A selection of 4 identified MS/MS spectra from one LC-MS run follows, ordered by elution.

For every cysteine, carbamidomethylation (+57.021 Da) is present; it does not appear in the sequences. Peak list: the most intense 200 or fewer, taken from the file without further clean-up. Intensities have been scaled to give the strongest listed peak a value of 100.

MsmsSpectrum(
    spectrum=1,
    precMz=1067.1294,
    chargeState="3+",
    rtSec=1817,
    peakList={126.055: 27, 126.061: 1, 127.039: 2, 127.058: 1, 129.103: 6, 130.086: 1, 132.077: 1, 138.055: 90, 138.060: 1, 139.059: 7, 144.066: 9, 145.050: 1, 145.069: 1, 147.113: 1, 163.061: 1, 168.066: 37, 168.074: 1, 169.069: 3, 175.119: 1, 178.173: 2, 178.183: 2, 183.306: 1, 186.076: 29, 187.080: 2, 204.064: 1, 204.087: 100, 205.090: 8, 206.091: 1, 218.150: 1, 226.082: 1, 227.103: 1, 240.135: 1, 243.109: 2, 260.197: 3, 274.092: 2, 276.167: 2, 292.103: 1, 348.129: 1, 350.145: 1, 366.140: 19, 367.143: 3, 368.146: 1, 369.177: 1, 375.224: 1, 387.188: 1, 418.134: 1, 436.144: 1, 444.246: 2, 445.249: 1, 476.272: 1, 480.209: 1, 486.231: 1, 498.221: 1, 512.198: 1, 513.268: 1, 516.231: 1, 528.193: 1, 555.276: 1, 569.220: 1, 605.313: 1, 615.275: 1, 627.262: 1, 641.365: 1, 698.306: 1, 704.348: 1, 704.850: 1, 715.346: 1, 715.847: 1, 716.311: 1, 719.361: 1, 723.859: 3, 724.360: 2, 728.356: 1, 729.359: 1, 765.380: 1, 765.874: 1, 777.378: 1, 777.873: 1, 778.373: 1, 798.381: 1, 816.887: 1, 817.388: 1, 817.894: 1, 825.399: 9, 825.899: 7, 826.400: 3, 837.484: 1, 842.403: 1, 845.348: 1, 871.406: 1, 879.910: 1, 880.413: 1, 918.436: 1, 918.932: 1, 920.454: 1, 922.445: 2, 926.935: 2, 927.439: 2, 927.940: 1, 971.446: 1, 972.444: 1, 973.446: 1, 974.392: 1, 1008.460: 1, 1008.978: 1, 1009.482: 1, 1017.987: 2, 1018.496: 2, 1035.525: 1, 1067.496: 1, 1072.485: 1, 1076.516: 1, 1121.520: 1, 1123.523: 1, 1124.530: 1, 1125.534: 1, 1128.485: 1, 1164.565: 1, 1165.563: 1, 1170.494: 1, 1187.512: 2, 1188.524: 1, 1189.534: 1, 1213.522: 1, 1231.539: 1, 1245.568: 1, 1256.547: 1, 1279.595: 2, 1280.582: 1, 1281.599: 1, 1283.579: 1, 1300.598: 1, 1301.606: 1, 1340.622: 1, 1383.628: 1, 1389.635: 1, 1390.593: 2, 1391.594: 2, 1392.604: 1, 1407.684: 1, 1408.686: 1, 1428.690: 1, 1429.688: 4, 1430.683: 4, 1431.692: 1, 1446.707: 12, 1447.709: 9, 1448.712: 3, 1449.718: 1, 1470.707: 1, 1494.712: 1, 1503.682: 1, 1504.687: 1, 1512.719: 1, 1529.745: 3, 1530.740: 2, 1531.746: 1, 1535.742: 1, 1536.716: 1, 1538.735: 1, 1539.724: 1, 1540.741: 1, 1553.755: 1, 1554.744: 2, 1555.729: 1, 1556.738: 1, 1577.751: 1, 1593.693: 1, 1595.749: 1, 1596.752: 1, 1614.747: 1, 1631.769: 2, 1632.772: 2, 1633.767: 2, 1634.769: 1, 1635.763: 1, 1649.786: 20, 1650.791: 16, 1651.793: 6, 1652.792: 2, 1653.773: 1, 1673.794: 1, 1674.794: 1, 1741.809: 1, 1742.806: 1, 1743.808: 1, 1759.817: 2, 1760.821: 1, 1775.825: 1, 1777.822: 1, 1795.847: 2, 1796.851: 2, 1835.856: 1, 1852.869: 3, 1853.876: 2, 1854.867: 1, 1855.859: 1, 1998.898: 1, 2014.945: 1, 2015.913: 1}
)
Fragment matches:
* 129.103 = y1-H2O
* 138.055 = HexNAc fragment oxonium
* 139.059 = HexNAc fragment oxonium M+1
* 144.066 = HexNAc fragment oxonium
* 145.069 = HexNAc fragment oxonium M+1
* 147.113 = y1
* 168.066 = HexNAc-2H2O oxonium
* 169.069 = HexNAc-2H2O oxonium M+1
* 186.076 = HexNAc-H2O oxonium
* 187.080 = HexNAc-H2O oxonium M+1
* 204.087 = HexNAc oxonium
* 205.090 = HexNAc oxonium M+1
* 206.091 = HexNAc oxonium M+2
* 226.082 = b2-NH3
* 243.109 = b2
* 260.197 = y2
* 366.140 = HexHexNAc oxonium
* 367.143 = HexHexNAc oxonium M+1
* 368.146 = HexHexNAc oxonium M+2
* 476.272 = y4
* 528.193 = Hex2HexNAc oxonium
* 719.361 = y6
* 723.859 = Y0++
* 724.360 = Y0++ M+1
* 728.356 = b6
* 729.359 = b6 M+1
* 825.399 = Y1++
* 825.899 = Y1++ M+1
* 826.400 = Y1++ M+2
* 926.935 = Y2++
* 927.439 = Y2++ M+1
* 927.940 = Y2++ M+2
* 971.446 = b8
* 972.444 = b8 M+1
* 973.446 = b8 M+2
* 1076.516 = y9
* 1187.512 = b10
* 1188.524 = b10 M+1
* 1189.534 = b10 M+2
* 1283.579 = b11-NH3
* 1300.598 = b11
* 1301.606 = b11 M+1
* 1446.707 = Y0
* 1447.709 = Y0 M+1
* 1448.712 = Y0 M+2
* 1449.718 = Y0 M+3
* 1649.786 = Y1
* 1650.791 = Y1 M+1
* 1651.793 = Y1 M+2
* 1652.792 = Y1 M+3
* 1795.847 = Y1+Fuc
* 1796.851 = Y1+Fuc M+1
* 1852.869 = Y2
* 1853.876 = Y2 M+1
* 1854.867 = Y2 M+2
* 1855.859 = Y2 M+3
Candidate peptides: {"NQKDEINETDLK with an N-glycan of about 1753 Da, composition not settled": 0.90}

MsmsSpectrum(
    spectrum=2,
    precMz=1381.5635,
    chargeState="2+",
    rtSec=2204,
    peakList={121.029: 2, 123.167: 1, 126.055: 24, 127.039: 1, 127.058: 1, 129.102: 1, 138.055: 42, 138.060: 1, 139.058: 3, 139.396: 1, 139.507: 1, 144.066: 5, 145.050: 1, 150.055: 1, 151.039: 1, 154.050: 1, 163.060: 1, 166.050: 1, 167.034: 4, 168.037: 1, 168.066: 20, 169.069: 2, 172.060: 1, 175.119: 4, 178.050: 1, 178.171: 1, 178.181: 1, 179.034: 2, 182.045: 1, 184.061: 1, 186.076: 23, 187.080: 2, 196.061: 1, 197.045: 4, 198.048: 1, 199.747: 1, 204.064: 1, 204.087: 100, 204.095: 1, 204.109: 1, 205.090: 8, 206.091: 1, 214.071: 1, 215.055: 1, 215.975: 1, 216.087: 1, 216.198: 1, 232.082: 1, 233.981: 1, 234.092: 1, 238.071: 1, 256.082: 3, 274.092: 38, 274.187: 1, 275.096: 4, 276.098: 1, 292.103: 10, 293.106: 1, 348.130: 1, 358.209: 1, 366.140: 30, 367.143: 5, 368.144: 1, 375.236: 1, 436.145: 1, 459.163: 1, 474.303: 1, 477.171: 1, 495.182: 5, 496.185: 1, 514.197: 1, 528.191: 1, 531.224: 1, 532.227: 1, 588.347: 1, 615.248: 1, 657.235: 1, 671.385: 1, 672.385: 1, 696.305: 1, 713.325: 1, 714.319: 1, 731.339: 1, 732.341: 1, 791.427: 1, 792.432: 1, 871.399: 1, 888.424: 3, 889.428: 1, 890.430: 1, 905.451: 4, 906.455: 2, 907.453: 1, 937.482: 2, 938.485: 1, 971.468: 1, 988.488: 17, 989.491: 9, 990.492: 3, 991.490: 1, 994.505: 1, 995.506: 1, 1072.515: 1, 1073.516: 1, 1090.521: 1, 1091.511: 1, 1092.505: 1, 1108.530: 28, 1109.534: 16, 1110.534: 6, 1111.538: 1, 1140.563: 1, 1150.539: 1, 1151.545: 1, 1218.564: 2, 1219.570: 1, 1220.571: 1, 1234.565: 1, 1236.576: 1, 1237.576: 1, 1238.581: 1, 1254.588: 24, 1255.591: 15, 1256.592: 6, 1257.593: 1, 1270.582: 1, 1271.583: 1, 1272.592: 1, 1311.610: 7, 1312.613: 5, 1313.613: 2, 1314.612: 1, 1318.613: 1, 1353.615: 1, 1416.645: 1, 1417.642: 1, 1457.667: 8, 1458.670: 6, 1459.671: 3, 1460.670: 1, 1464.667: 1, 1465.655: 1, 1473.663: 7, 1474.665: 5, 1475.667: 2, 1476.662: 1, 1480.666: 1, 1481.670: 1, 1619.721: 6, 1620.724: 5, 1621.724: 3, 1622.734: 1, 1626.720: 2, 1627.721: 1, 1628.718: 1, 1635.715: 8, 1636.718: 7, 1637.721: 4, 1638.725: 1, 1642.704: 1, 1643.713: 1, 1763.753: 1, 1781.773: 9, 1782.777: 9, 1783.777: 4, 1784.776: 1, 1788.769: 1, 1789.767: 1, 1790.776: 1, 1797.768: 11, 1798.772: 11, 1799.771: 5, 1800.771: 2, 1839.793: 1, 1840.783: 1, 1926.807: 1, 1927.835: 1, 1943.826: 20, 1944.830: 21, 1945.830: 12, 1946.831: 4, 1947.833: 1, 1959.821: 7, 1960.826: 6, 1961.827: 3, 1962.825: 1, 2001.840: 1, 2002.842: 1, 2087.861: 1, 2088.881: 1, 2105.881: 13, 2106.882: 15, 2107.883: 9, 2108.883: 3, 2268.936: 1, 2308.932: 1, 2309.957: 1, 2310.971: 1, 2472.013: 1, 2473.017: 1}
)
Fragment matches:
* 138.055 = HexNAc fragment oxonium
* 139.058 = HexNAc fragment oxonium M+1
* 144.066 = HexNAc fragment oxonium
* 168.066 = HexNAc-2H2O oxonium
* 169.069 = HexNAc-2H2O oxonium M+1
* 175.119 = y1
* 186.076 = HexNAc-H2O oxonium
* 187.080 = HexNAc-H2O oxonium M+1
* 204.087 = HexNAc oxonium
* 205.090 = HexNAc oxonium M+1
* 206.091 = HexNAc oxonium M+2
* 274.092 = NeuAc-H2O oxonium
* 275.096 = NeuAc-H2O oxonium M+1
* 276.098 = NeuAc-H2O oxonium M+2
* 292.103 = NeuAc oxonium
* 293.106 = NeuAc oxonium M+1
* 366.140 = HexHexNAc oxonium
* 367.143 = HexHexNAc oxonium M+1
* 368.144 = HexHexNAc oxonium M+2
* 375.236 = y3
* 531.224 = b5
* 532.227 = b5 M+1
* 657.235 = HexHexNAcNeuAc oxonium
* 905.451 = Y0
* 906.455 = Y0 M+1
* 907.453 = Y0 M+2
* 1108.530 = Y1
* 1109.534 = Y1 M+1
* 1110.534 = Y1 M+2
* 1111.538 = Y1 M+3
* 1254.588 = Y1+Fuc
* 1255.591 = Y1+Fuc M+1
* 1256.592 = Y1+Fuc M+2
* 1257.593 = Y1+Fuc M+3
* 1311.610 = Y2
* 1312.613 = Y2 M+1
* 1313.613 = Y2 M+2
* 1314.612 = Y2 M+3
* 1457.667 = Y2+Fuc
* 1458.670 = Y2+Fuc M+1
* 1459.671 = Y2+Fuc M+2
* 1460.670 = Y2+Fuc M+3
* 1473.663 = Y3
* 1474.665 = Y3 M+1
* 1475.667 = Y3 M+2
* 1476.662 = Y3 M+3
* 1635.715 = Y4
* 1636.718 = Y4 M+1
* 1637.721 = Y4 M+2
* 1638.725 = Y4 M+3
* 1797.768 = Y5
* 1798.772 = Y5 M+1
* 1799.771 = Y5 M+2
* 1800.771 = Y5 M+3
Candidate peptides: {"AMDN[+1856.6556]VTVR": 0.90}
Mods: an N-glycan of composition HexNAc3Hex5Fuc1NeuAc1 on N4
Molecular formula: C107H180N16O65S
Precursor error: +4.8 ppm

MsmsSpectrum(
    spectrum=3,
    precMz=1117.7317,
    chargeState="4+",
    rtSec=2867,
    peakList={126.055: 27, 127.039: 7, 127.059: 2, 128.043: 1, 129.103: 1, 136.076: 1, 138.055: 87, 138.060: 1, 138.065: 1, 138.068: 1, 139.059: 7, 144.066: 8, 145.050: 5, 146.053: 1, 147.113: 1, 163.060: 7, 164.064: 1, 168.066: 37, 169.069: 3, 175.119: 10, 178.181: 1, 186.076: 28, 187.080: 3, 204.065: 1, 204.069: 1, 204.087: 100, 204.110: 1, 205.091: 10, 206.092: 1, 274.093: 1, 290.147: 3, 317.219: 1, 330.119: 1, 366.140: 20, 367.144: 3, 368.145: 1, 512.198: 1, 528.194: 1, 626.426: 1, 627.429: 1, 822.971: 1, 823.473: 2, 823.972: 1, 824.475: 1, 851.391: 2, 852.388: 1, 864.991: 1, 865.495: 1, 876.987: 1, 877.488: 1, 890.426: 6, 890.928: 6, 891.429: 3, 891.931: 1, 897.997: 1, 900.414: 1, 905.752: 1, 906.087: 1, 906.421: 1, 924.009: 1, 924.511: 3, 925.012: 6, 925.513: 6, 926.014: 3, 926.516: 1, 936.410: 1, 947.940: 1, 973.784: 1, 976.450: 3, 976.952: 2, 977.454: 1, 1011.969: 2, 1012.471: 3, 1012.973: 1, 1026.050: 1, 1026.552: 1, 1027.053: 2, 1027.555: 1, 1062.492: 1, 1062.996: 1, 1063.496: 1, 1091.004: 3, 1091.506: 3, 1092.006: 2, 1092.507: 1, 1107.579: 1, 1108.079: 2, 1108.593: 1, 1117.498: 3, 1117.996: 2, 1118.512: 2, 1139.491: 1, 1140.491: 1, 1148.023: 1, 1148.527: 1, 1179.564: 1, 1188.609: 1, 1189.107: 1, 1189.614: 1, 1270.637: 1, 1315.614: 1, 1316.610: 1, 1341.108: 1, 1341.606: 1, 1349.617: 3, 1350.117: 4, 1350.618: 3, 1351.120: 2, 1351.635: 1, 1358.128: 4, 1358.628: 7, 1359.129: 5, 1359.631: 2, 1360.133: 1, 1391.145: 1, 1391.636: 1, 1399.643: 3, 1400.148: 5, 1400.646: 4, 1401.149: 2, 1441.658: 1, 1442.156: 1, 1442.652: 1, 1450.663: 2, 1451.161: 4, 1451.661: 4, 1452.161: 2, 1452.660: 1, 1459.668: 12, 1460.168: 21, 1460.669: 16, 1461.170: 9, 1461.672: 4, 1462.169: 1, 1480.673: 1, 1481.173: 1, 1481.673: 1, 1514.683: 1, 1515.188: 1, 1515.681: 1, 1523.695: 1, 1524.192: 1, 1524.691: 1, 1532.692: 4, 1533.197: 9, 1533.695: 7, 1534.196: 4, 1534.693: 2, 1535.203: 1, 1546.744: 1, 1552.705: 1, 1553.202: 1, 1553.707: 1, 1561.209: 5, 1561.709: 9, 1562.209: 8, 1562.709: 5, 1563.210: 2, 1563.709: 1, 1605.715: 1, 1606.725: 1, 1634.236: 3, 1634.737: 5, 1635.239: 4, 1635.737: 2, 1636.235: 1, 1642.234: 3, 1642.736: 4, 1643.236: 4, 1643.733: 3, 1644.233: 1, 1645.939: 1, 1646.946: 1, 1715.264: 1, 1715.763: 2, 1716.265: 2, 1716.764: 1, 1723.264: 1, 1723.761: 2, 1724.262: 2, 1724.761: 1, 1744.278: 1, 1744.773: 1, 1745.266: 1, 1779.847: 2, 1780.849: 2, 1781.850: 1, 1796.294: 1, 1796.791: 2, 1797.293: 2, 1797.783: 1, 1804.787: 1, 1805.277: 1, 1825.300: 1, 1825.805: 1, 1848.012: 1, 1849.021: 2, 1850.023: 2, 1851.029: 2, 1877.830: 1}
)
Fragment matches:
* 138.055 = HexNAc fragment oxonium
* 144.066 = HexNAc fragment oxonium
* 168.066 = HexNAc-2H2O oxonium
* 169.069 = HexNAc-2H2O oxonium M+1
* 175.119 = y1
* 186.076 = HexNAc-H2O oxonium
* 187.080 = HexNAc-H2O oxonium M+1
* 204.087 = HexNAc oxonium
* 205.091 = HexNAc oxonium M+1
* 206.092 = HexNAc oxonium M+2
* 290.147 = y2
* 366.140 = HexHexNAc oxonium
* 367.144 = HexHexNAc oxonium M+1
* 368.145 = HexHexNAc oxonium M+2
* 512.198 = HexHexNAcFuc oxonium
* 528.194 = Hex2HexNAc oxonium
* 851.391 = y7
* 852.388 = y7 M+1
* 890.426 = y15++
* 890.928 = y15++ M+1
* 891.429 = y15++ M+2
* 891.931 = y15++ M+3
* 936.410 = b10
* 976.450 = y17++
* 976.952 = y17++ M+1
* 977.454 = y17++ M+2
* 1011.969 = y18++
* 1012.471 = y18++ M+1
* 1012.973 = y18++ M+2
* 1062.492 = y19++
* 1062.996 = y19++ M+1
* 1063.496 = y19++ M+2
* 1091.004 = y20++
* 1091.506 = y20++ M+1
* 1092.006 = y20++ M+2
* 1092.507 = y20++ M+3
* 1358.128 = Y0++
* 1358.628 = Y0++ M+1
* 1359.129 = Y0++ M+2
* 1359.631 = Y0++ M+3
* 1459.668 = Y1++
* 1460.168 = Y1++ M+1
* 1460.669 = Y1++ M+2
* 1461.170 = Y1++ M+3
* 1532.692 = Y1+Fuc++
* 1533.197 = Y1+Fuc++ M+1
* 1533.695 = Y1+Fuc++ M+2
* 1534.196 = Y1+Fuc++ M+3
* 1561.209 = Y2++
* 1561.709 = Y2++ M+1
* 1562.209 = Y2++ M+2
* 1562.709 = Y2++ M+3
* 1634.236 = Y2+Fuc++
* 1634.737 = Y2+Fuc++ M+1
* 1635.239 = Y2+Fuc++ M+2
* 1635.737 = Y2+Fuc++ M+3
* 1642.234 = Y3++
* 1642.736 = Y3++ M+1
* 1643.236 = Y3++ M+2
* 1643.733 = Y3++ M+3
* 1723.264 = Y4++
* 1723.761 = Y4++ M+1
* 1724.262 = Y4++ M+2
* 1724.761 = Y4++ M+3
* 1779.847 = y15
* 1780.849 = y15 M+1
* 1781.850 = y15 M+2
Candidate peptides: {"IGSYNGTAGDSLSYHQGRPFSTEDR with an N-glycan of about 1753 Da, composition not settled": 0.90}

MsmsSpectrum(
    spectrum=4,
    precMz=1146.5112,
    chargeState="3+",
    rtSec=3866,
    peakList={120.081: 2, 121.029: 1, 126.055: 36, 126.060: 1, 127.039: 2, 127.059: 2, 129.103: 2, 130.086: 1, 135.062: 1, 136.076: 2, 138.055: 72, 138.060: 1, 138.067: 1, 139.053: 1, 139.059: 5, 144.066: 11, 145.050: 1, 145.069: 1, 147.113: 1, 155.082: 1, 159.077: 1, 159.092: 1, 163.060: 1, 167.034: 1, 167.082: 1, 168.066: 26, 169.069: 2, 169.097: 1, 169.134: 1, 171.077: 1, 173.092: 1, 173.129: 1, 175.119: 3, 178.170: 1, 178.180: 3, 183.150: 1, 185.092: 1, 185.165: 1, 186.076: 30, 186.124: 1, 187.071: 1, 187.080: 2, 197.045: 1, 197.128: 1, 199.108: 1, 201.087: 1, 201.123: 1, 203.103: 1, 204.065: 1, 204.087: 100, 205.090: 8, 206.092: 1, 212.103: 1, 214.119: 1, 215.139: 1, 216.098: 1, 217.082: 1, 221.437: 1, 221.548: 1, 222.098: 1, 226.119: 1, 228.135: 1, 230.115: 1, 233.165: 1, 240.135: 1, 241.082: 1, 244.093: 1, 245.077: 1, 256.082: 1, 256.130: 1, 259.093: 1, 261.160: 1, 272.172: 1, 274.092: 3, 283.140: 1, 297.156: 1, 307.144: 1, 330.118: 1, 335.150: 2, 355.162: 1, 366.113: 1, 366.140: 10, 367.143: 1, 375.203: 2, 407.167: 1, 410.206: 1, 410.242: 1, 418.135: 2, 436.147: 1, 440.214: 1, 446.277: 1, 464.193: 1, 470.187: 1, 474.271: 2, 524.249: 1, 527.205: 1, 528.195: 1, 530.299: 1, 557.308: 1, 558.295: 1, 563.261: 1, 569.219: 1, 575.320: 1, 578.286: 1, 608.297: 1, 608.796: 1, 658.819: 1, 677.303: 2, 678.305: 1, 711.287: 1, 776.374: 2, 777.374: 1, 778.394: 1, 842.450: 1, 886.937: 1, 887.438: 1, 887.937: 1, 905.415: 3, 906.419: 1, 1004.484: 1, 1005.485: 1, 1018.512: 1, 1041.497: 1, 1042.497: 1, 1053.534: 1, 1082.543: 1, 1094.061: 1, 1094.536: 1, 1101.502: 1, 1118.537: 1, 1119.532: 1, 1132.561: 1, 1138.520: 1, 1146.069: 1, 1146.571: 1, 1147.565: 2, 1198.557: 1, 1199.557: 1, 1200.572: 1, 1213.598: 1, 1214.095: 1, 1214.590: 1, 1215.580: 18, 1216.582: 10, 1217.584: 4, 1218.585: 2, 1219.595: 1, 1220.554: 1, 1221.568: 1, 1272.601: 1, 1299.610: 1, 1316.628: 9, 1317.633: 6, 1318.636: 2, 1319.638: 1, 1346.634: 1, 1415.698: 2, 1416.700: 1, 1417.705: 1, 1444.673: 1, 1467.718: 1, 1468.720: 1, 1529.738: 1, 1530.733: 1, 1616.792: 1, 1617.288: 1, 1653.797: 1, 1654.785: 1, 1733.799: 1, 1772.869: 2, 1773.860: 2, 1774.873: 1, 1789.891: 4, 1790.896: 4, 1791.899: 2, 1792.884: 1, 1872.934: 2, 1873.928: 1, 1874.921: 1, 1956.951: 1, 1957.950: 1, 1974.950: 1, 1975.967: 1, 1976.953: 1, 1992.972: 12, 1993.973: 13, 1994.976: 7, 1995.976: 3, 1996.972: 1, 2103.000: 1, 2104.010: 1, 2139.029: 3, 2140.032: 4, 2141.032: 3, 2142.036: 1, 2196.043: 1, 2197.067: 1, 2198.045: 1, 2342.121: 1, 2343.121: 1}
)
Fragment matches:
* 120.081 = F immonium
* 138.055 = HexNAc fragment oxonium
* 144.066 = HexNAc fragment oxonium
* 145.069 = HexNAc fragment oxonium M+1
* 168.066 = HexNAc-2H2O oxonium
* 169.069 = HexNAc-2H2O oxonium M+1
* 173.129 = internal VT-CO
* 175.119 = y1
* 186.076 = HexNAc-H2O oxonium
* 186.124 = internal NV-CO
* 187.080 = HexNAc-H2O oxonium M+1
* 199.108 = internal TP
* 201.123 = internal VT
* 204.087 = HexNAc oxonium
* 205.090 = HexNAc oxonium M+1
* 206.092 = HexNAc oxonium M+2
* 212.103 = internal PN
* 214.119 = internal NV
* 228.135 = internal LN
* 335.150 = y2
* 366.140 = HexHexNAc oxonium
* 367.143 = HexHexNAc oxonium M+1
* 375.203 = b3
* 440.214 = internal PNVE
* 446.277 = a4
* 464.193 = y3
* 474.271 = b4
* 677.303 = y5
* 678.305 = y5 M+1
* 776.374 = y6
* 777.374 = y6 M+1
* 905.415 = y7
* 906.419 = y7 M+1
* 1004.484 = y8
* 1005.485 = y8 M+1
* 1215.580 = y10
* 1216.582 = y10 M+1
* 1217.584 = y10 M+2
* 1218.585 = y10 M+3
* 1316.628 = y11
* 1317.633 = y11 M+1
* 1318.636 = y11 M+2
* 1319.638 = y11 M+3
* 1415.698 = y12
* 1416.700 = y12 M+1
* 1417.705 = y12 M+2
* 1789.891 = Y0
* 1790.896 = Y0 M+1
* 1791.899 = Y0 M+2
* 1992.972 = Y1
* 1993.973 = Y1 M+1
* 1994.976 = Y1 M+2
* 1995.976 = Y1 M+3
* 2139.029 = Y1+Fuc
* 2140.032 = Y1+Fuc M+1
* 2141.032 = Y1+Fuc M+2
* 2142.036 = Y1+Fuc M+3
* 2196.043 = Y2
Candidate peptides: {"FLN[+1647.6132]VTPNVEVNVECR": 0.90}
Mods: an N-glycan of composition HexNAc5Hex3Fuc1 on N3
Molecular formula: C141H229N27O69S
Precursor error: +4.6 ppm

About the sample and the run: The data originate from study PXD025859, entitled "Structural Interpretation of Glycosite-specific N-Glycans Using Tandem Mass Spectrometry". Sample details: organism: Mus musculus; material: brain; treatment: untreated; extract: MAX glycopeptide enrichment. Digestion protease: trypsin. Acquisition details: instrument Orbitrap Fusion Lumos, fragmentation HCD.